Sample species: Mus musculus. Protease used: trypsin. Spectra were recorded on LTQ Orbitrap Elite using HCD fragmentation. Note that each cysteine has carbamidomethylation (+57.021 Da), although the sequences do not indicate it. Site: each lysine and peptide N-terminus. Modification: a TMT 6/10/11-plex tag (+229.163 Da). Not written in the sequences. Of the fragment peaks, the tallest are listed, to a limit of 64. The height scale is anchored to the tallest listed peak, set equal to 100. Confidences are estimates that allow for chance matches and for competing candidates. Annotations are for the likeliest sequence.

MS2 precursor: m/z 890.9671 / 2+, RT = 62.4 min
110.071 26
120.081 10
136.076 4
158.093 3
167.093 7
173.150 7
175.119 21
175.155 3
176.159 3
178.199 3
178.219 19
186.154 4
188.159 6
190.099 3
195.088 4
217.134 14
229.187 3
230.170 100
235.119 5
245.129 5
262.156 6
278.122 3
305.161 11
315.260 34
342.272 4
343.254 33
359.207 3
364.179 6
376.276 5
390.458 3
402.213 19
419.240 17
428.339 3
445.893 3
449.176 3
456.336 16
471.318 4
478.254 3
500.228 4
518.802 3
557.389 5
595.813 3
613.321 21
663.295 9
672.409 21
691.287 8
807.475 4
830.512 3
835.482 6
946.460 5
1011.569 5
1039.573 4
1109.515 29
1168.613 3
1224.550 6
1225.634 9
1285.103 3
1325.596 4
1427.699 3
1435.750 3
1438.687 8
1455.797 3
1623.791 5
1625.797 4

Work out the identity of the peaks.
110.071 (imm H), 120.081 (imm F), 136.076 (imm Y), 158.093 (y1-NH3), 167.093 (GH-CO internal), 175.119 (y1), 195.088 (GH internal), 217.134 (PF-CO internal), 230.170 (whole tag), 235.119 (HP internal), 245.129 (PF internal), 305.161 (y2-NH3), 315.260 (a1), 343.254 (b1), 402.213 (y3-NH3), 419.240 (y3), 428.339 (a2), 456.336 (b2), 557.389 (b3), 613.321 (y5), 663.295 (y11^2), 672.409 (b4), 835.482 (b5), 946.460 (y8), 1011.569 (a7), 1039.573 (b7), 1109.515 (y9), 1168.613 (b8), 1224.550 (y10), 1225.634 (b9), 1325.596 (y11), 1438.687 (y12)

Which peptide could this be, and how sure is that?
{"ILTDYGFEGHPFR": "99%"}

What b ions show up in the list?
b1, b2, b3, b4, b5, b7, b8 and b9.

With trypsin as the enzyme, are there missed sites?
No, none.

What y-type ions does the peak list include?
y1, y3, y5, y8, y9, y10, y11 and y12.

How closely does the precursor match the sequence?
The mass error is +2.8 ppm, as the calculated m/z is 890.9646.